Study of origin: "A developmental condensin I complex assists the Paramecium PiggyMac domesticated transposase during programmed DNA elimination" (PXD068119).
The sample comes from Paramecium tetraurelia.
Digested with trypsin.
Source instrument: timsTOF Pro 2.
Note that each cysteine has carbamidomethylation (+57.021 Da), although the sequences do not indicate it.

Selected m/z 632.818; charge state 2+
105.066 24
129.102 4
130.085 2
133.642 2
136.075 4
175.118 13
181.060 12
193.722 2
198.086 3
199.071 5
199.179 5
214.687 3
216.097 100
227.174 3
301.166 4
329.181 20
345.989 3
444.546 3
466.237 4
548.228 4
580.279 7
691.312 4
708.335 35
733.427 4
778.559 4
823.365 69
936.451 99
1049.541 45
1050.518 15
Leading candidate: SQILDQNYQR
Estimated confidence: 99%
Modifications: none
Formula: C53H85N17O19
Calculated mass: 1263.6208 Da
Explained intensity: 83%
Source protein: Uncharacterized protein (GSPATT00003183001, A0DYU8)
Location: 188-197
Species: Paramecium tetraurelia
Observed mass: 1263.621 Da
Assignments: Y immonium at 136.08; y1 at 175.12; b2-H2O at 198.09; b2-NH3 at 199.07; int(IL-CO) at 199.18; b2 at 216.10; int(IL) at 227.17; b3 at 329.18; y3 at 466.24; y4 at 580.28; y5-NH3 at 691.31; y5 at 708.34; y6 at 823.37; y7 at 936.45; y8 at 1049.54